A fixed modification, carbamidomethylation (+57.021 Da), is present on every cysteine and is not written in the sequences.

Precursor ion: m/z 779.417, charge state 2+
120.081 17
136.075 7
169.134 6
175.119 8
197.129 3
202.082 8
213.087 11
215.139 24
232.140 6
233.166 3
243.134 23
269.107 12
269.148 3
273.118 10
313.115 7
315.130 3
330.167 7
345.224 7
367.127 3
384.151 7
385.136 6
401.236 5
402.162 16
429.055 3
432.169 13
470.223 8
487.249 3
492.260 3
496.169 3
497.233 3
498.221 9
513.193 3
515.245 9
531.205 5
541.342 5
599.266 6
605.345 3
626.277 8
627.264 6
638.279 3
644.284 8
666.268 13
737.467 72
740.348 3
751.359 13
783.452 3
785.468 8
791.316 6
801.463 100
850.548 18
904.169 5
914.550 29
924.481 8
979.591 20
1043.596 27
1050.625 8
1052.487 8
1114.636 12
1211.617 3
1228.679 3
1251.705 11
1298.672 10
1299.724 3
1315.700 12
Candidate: IESNAELPVLM(+15.99)LGR
Chance of being right: 0.99
Mods: oxidation on M11
Share of listed intensity explained: 72%
Bonds covered: 11 of 13
Protein: Serine protease HTRA4 (HTRA4, P83105)
Protein positions: 254-267
Species: Homo sapiens
Precursor neutral mass: 1556.819 Da
Order taken from the database: I1-E2, P8-V9
Peak identities:
175.119 → y1
232.140 → y2
345.224 → y3
492.260 → y4
605.345 → y5
801.463 → y7
401.236 → y7 2+
914.550 → y8
1043.596 → y9
1114.636 → y10
1228.679 → y11
1315.700 → y12
243.134 → b2
330.167 → b3
515.245 → b5
644.284 → b6
541.342 → y5-CH4SO
737.467 → y7-CH4SO
850.548 → y8-CH4SO
979.591 → y9-CH4SO
1050.625 → y10-CH4SO
1251.705 → y12-CH4SO
1298.672 → y12-NH3
497.233 → b5-H2O
498.221 → b5-NH3
626.277 → b6-H2O
627.264 → b6-NH3
740.348 → b7-NH3
215.139 → a2
487.249 → a5
169.134 → PV-CO internal
197.129 → PV internal
202.082 → SN internal
273.118 → SNA internal
315.130 → NAE internal
402.162 → ESNA internal

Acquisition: The material is from Homo sapiens. The enzyme used for digestion was trypsin. Note that fragmentation was by HCD.